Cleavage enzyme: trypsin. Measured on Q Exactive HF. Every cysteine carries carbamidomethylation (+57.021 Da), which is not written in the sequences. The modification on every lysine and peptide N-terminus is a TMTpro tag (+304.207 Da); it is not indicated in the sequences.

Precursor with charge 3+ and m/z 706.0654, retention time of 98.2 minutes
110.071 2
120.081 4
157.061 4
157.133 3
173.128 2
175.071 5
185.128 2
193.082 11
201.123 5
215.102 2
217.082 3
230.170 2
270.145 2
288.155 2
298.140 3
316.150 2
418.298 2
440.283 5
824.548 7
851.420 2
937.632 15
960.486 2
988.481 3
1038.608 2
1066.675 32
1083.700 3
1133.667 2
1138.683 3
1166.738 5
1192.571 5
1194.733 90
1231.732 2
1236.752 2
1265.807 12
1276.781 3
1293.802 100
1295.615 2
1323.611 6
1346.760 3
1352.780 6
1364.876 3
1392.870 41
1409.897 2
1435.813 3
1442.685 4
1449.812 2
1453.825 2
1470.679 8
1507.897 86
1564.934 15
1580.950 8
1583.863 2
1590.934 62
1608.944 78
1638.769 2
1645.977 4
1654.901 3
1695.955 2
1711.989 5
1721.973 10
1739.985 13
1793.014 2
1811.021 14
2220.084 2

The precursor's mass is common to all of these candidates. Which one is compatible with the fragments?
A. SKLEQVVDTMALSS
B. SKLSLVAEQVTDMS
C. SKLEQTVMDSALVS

The answer is SKLEQVVDTMALSS, option A.

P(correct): 99%
Assigned peaks: 157.133 -> int. AL-CO | 173.128 -> int. LS-CO | 175.071 -> y2-H2O | 185.128 -> int. AL | 193.082 -> y2 | 201.123 -> int. LS | 215.102 -> int. VD | 217.082 -> int. DT | 288.155 -> y3-H2O | 298.140 -> int. VDT-H2O | 316.150 -> int. VDT | 824.548 -> b2 | 937.632 -> b3 | 1066.675 -> b4 | 1166.738 -> a5 | 1194.733 -> b5 | 1265.807 -> a6 | 1276.781 -> b6-NH3 | 1293.802 -> b6 | 1364.876 -> a7 | 1392.870 -> b7 | 1507.897 -> b8 | 1580.950 -> a9 | 1590.934 -> b9-H2O | 1608.944 -> b9 | 1711.989 -> a10 | 1721.973 -> b10-H2O | 1739.985 -> b10 | 1793.014 -> b11-H2O | 1811.021 -> b11